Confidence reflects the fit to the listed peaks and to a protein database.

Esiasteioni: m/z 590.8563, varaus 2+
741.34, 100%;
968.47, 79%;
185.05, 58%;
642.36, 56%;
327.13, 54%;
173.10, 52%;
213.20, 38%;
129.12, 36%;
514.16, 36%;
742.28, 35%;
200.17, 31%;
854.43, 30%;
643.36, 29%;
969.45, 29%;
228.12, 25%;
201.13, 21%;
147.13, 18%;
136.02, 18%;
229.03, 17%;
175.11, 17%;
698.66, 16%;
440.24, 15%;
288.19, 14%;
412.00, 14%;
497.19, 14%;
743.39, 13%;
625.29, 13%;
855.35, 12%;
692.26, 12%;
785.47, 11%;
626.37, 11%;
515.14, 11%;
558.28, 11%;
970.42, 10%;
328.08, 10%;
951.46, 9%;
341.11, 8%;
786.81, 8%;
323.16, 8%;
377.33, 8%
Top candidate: VLNIVQPEIR, confident, 99%
Modified residues: none | Calculated monoisotopic mass: 1179.6976 Da | Precursor error: +0.4 ppm | Cleavages seen: 7 of 9 | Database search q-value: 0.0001 | Precursor neutral mass: 1179.698 Da | Order not fixed by the main ion series: V1-L2, P7-E8
Fragment annotation:
741.34, 100% y6;
968.47, 79% y8;
185.05, 58% a2;
642.36, 56% y5;
327.13, 54% b3;
173.10, 52% n/a;
213.20, 38% b2;
129.12, 36% n/a;
514.16, 36% y4;
742.28, 35% y6 isotope;
200.17, 31% n/a;
854.43, 30% y7;
643.36, 29% y5 isotope;
969.45, 29% y8 isotope;
228.12, 25% n/a;
201.13, 21% n/a;
147.13, 18% n/a;
136.02, 18% n/a;
229.03, 17% n/a;
175.11, 17% y1;
698.66, 16% n/a;
440.24, 15% b4;
288.19, 14% y2;
412.00, 14% n/a;
497.19, 14% y4-NH3;
743.39, 13% n/a;
625.29, 13% y5-NH3;
855.35, 12% y7 isotope;
692.26, 12% n/a;
785.47, 11% n/a;
626.37, 11% n/a;
515.14, 11% y4 isotope;
558.28, 11% n/a;
970.42, 10% n/a;
328.08, 10% n/a;
951.46, 9% y8-NH3;
341.11, 8% n/a;
786.81, 8% n/a;
323.16, 8% n/a;
377.33, 8% n/a

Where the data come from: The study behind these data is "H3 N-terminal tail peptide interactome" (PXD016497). The specimen is from Xenopus laevis. Recorded for this sample: material: egg extract; extract: biotinylated H3.3 N-terminal tail peptide pull-down, streptavidin beads. Protease: trypsin. Spectra were acquired by HCD fragmentation; the instrument was Orbitrap Fusion. Fragment m/z values are accurate only to about 0.5.